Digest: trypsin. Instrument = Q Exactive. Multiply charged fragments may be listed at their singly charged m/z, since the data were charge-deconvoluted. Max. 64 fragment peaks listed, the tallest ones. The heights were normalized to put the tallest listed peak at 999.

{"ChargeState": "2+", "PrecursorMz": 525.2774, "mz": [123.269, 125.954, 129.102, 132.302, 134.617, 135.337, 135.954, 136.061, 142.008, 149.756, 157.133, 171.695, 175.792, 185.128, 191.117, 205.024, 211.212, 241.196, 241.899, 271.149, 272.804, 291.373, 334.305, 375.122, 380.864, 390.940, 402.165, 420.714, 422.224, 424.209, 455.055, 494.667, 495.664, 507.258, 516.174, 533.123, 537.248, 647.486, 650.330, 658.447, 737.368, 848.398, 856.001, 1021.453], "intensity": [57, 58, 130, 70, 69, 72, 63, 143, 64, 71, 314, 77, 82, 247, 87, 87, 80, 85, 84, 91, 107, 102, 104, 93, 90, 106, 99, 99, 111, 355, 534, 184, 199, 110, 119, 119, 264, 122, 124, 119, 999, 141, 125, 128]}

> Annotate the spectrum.
- y1-18, 129.102
- a2, 157.133
- b2, 185.128
- y4, 422.224
- y8-18^2, 424.209
- y5, 537.248
- y6, 650.330
- y7, 737.368
- y8-17, 848.398

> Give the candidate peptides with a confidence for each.
ALQSIDTSSK (prob. 99%)